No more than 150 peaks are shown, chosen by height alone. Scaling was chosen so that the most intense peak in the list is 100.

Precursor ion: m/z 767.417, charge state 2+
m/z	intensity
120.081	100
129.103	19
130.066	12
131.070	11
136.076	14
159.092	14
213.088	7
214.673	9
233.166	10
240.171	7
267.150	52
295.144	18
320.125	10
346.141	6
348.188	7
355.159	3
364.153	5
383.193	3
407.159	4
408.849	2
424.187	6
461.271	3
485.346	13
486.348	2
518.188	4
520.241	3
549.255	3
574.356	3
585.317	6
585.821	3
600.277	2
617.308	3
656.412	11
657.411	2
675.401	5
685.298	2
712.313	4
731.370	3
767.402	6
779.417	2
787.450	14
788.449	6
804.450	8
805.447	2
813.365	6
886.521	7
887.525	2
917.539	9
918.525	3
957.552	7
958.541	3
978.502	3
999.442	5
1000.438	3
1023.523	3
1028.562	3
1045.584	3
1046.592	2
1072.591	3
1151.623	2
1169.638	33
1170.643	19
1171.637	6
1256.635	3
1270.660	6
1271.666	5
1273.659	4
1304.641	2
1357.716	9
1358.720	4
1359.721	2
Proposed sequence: LFNNQIETLLNSK 99%
Mods: none | Monoisotopic mass: 1532.8199 Da | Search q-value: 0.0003 | Protein: Uncharacterized protein (PF3D7_0820900, Q8IB43) | Position in protein: 959-971 | Order taken from the database: L1-F2, N11-K13
Fragment ions: 120.081 = F immonium | 129.103 = y1-H2O+ | 233.166 = a2+ | 348.188 = y3+ | 461.271 = y4+ | 574.356 = y5+ | 600.277 = b5-NH3+ | 617.308 = b5+ | 675.401 = y6+ | 804.450 = y7+ | 805.447 = y7+ M+1 | 917.539 = y8+ | 1028.562 = y9-NH3+ | 1045.584 = y9+ | 1046.592 = y9+ M+1 | 1169.638 = b10-NH3+ | 1170.643 = b10-NH3+ M+1 | 1171.637 = b10-NH3+ M+2 | 1256.635 = y11-NH3+ | 1273.659 = y11+

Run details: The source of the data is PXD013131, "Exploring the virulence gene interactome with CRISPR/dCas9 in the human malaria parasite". Source organism: Plasmodium falciparum 3D7. Experimental condition: strain: 3D7. The protease used was trypsin. Which instrument and fragmentation? Q Exactive HF-X and HCD.